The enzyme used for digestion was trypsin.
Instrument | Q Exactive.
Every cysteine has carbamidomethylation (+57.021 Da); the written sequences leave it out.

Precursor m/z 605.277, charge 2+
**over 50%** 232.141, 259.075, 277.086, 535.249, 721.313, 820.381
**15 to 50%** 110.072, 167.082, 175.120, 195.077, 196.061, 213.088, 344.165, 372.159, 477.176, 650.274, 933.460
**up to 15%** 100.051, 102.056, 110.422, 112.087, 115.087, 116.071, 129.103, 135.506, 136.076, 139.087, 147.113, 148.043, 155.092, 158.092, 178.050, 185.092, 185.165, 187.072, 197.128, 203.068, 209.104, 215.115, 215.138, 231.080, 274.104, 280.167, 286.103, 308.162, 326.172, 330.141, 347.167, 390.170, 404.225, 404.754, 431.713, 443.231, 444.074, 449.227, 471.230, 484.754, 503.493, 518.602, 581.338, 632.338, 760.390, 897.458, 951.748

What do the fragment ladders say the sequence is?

The precursor sits at m/z 605.277 with charge 2+, so the neutral mass is 1208.539 Da.

The y-ion series, read from the C-terminus, with a start of 19.018 (water plus a proton):
y1 175.120: +156.102 = R
y2 232.141: +57.021 = G
y3 347.167: +115.026 = D
y5 535.249: +188.082 = possibly S + T
y6 650.274: +115.025 = D
y7 721.313: +71.039 = A
y8 820.381: +99.068 = V
y9 933.460: +113.079 = L/I
Last y ion to whole peptide (MH+): 276.09 = possibly E + M(+15.99)

b-ion ladder, read starting at the N-terminus, from a single proton (1.007):
b2 277.086: +276.079 = possibly E + M(+15.99)
b3 390.170: +113.084 = L/I

So far the sequence reads {276.079}LVAD{188.082}DGR, with masses in place of the unread parts. Mass does not tell L from I, so L stands for either.

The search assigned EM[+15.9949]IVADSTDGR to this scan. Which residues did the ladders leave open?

276.079: EM[+15.9949], 276.078 by calculation
188.082: ST, 188.080 by calculation
Whole peptide: calculated 1208.534 Da, measured 1208.539.

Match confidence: 99%
Labelled peaks:
| m/z | ion |
|---|---|
| 175.120 | y1 |
| 232.141 | y2 |
| 347.167 | y3 |
| 535.249 | y5 |
| 650.274 | y6 |
| 721.313 | y7 |
| 820.381 | y8 |
| 933.460 | y9 |
| 277.086 | b2 |
| 390.170 | b3 |
| 158.092 | y1-NH3 |
| 215.115 | y2-NH3 |
| 330.141 | y3-NH3 |
| 213.088 | b2-CH4SO |
| 259.075 | b2-H2O |
| 326.172 | b3-CH4SO |
| 372.159 | b3-H2O |
| 471.230 | b4-H2O |
| 102.056 | a1 |
| 187.072 | int AD |
| 203.068 | int DS |
| 274.104 | int ADS |
| 112.087 | imm(R-NH3) |